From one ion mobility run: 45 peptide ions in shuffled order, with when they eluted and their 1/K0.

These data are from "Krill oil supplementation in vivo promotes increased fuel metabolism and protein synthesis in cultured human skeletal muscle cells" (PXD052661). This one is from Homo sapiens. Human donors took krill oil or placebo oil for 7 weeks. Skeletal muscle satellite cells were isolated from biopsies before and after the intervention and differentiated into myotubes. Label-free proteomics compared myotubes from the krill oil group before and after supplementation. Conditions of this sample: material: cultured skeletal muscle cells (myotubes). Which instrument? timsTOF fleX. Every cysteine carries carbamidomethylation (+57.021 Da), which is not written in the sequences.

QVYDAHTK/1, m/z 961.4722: 2.5 min, 1/K0 1.273
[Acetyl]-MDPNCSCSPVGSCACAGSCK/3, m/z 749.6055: 22.2 min, 1/K0 0.871
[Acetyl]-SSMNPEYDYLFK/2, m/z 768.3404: 43.0 min, 1/K0 0.918
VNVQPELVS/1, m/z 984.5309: 25.9 min, 1/K0 1.267
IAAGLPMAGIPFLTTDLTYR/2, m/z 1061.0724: 58.3 min, 1/K0 1.106
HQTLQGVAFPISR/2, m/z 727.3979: 25.3 min, 1/K0 0.916
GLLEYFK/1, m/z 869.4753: 32.9 min, 1/K0 1.243
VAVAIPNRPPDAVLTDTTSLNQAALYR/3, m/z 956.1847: 39.7 min, 1/K0 0.948
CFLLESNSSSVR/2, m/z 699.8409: 24.3 min, 1/K0 0.895
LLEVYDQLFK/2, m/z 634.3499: 42.6 min, 1/K0 0.859
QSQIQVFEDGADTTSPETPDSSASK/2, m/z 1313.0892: 26.5 min, 1/K0 1.191
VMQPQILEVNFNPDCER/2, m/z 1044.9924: 39.1 min, 1/K0 1.064
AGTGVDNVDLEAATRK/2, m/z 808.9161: 17.5 min, 1/K0 0.979
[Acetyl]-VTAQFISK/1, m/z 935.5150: 24.4 min, 1/K0 1.267
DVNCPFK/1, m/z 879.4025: 14.6 min, 1/K0 1.225
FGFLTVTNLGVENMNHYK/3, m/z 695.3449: 41.2 min, 1/K0 0.862
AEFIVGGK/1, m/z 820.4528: 17.3 min, 1/K0 1.178
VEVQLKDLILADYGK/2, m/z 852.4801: 52.0 min, 1/K0 1.006
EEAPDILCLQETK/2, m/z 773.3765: 30.8 min, 1/K0 0.930
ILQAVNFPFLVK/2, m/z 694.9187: 49.1 min, 1/K0 0.899
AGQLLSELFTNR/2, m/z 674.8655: 39.7 min, 1/K0 0.884
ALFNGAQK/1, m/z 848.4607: 12.2 min, 1/K0 1.221
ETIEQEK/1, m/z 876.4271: 2.7 min, 1/K0 1.221
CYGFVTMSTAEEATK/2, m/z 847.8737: 27.7 min, 1/K0 0.962
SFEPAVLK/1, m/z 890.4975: 17.0 min, 1/K0 1.243
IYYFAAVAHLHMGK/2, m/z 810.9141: 36.2 min, 1/K0 0.951
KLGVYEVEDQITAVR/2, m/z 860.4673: 29.0 min, 1/K0 0.989
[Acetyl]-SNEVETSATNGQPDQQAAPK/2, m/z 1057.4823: 16.5 min, 1/K0 1.098
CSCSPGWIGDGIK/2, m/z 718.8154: 24.8 min, 1/K0 0.900
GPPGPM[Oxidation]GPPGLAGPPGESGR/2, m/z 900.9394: 21.5 min, 1/K0 0.976
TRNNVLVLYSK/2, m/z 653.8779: 18.3 min, 1/K0 0.869
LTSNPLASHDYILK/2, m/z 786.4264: 26.2 min, 1/K0 0.997
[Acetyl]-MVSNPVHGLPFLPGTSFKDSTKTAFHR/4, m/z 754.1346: 47.4 min, 1/K0 0.918
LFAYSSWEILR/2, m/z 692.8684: 44.0 min, 1/K0 0.893
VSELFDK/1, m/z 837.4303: 16.2 min, 1/K0 1.210
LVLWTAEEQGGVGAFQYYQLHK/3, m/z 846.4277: 42.0 min, 1/K0 1.002
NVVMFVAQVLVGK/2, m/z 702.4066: 55.9 min, 1/K0 0.897
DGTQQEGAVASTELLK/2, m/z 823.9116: 25.1 min, 1/K0 0.956
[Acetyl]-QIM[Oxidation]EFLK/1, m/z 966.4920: 48.5 min, 1/K0 1.270
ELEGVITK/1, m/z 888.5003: 16.3 min, 1/K0 1.249
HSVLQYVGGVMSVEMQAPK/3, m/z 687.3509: 39.6 min, 1/K0 0.902
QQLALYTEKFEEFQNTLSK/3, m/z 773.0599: 38.7 min, 1/K0 0.889
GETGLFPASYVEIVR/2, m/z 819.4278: 43.1 min, 1/K0 0.966
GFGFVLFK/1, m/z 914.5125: 42.9 min, 1/K0 1.265
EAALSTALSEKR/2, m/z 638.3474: 14.4 min, 1/K0 0.881